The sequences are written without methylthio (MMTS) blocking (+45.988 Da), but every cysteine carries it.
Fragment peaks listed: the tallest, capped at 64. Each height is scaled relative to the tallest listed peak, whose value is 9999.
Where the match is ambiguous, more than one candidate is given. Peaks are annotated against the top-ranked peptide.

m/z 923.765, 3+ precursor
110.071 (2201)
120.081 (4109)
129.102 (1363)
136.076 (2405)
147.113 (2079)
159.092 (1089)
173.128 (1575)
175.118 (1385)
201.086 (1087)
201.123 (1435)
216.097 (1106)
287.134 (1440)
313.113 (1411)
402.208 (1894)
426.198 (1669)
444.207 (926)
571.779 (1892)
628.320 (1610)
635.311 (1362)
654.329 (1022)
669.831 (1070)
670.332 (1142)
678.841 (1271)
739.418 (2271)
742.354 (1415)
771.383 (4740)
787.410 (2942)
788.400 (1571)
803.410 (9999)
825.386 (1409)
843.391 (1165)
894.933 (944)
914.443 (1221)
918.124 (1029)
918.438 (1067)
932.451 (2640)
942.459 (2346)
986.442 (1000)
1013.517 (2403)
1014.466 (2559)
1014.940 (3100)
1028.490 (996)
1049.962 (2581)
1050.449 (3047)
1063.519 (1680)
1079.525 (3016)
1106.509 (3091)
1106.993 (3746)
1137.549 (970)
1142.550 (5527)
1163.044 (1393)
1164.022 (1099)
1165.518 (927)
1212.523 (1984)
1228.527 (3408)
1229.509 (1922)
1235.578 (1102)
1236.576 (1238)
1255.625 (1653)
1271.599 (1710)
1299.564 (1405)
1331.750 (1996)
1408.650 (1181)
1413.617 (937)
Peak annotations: y1 at 147.113 | y5 at 635.311 | y7 at 803.410 | y7(2+) at 402.208 | y8 at 932.451 | y9 at 1079.525 | y10 at 1228.527 | y11 at 1299.564 | y12 at 1413.617 | y18(2+) at 1014.466 | b6 at 742.354 | b7 at 843.391 | b8 at 942.459 | b9 at 1013.517 | b10 at 1142.550 | b10(2+) at 571.779 | b11 at 1255.625 | b11(2+) at 628.320 | b12(2+) at 678.841 | b14(2+) at 771.383 | y1-18 at 129.102 | y8-18 at 914.443 | b7-18 at 825.386 | b12-18(2+) at 669.831 | b12-17(2+) at 670.332 | internal TV-28 at 173.128 | internal AE at 201.086 | internal TV at 201.123 | internal TN at 216.097 | internal TNA at 287.134 | imm(H) at 110.071 | imm(F) at 120.081 | imm(Y) at 136.076
Sequence: AYHEQLTVAEITNACFEPANQM[Oxidation]VK (prob. 0.99)
PTMs: oxidation on M22
Calculated mass: 2768.2608 Da
Matched intensity: 59%
Bonds covered: 14 of 23
Protein: Tubulin alpha-1C chain (Tuba1c, Q6AYZ1)
Residues: 281-304
Order not shown by the fragments: A1-L6, P18-A19, N20-V23

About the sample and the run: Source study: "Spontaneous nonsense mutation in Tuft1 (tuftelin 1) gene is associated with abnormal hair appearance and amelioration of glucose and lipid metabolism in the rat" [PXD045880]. Origin (species): Rattus norvegicus. Experimental condition: strain: BXH6 recombinant inbred; material: liver; genotype: wild type. Proteins were cut into peptides with trypsin. MS instrument: Orbitrap Exploris 480 | fragmentation: HCD.